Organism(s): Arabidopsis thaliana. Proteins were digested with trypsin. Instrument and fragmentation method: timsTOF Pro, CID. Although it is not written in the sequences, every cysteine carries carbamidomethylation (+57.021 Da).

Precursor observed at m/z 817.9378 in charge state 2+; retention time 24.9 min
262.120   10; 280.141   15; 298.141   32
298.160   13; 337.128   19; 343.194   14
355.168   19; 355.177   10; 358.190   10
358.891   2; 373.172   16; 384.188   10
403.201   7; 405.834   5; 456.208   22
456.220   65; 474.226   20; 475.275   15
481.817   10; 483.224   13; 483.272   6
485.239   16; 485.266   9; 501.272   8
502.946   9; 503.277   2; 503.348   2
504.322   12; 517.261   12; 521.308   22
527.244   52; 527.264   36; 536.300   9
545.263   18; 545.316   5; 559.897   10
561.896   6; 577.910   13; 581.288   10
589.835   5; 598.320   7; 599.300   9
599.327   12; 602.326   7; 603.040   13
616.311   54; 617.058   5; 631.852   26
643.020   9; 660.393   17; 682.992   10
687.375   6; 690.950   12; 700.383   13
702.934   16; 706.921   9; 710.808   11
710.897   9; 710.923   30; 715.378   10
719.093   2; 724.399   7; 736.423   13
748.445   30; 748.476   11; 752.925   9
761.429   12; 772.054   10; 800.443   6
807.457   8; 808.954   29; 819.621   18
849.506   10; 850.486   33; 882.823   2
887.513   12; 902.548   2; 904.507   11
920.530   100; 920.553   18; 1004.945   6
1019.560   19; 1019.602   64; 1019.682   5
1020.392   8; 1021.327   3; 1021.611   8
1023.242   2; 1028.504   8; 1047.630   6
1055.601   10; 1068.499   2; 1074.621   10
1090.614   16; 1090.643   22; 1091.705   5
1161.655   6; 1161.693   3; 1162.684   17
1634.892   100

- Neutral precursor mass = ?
  It comes to 1633.861 Da, via (m/z − 1.00728) × 2.

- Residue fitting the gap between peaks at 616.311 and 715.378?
  The interval measures 99.067 and matches valine (V), residue mass 99.068.

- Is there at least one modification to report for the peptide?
  Yes, it has acetylation on the N-terminus.

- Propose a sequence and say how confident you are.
  [Acetyl]-ATTGTAAVATGTSTVKR
Estimated confidence: very strong
Other possibilities: none close

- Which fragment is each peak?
  748.45 (y7) | 920.53 (y9) | 1019.60 (y10) | 1090.61 (y11) | 1161.66 (y12) | 631.85 (y13++) | 710.90 (y15++) | 761.43 (y16++) | 373.17 (b4) | 474.23 (b5) | 545.26 (b6) | 616.31 (b7) | 715.38 (b8) | 752.93 (y16-NH3++) | 298.14 (b3-H2O) | 355.17 (b4-H2O) | 456.21 (b5-H2O) | 527.24 (b6-H2O) | 687.38 (a8) | 808.95 (precursor-H2O++) | 1634.89 (precursor)

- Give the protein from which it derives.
  Uncharacterized protein At4g28440 (At4g28440, O49453), residues 2 to 18.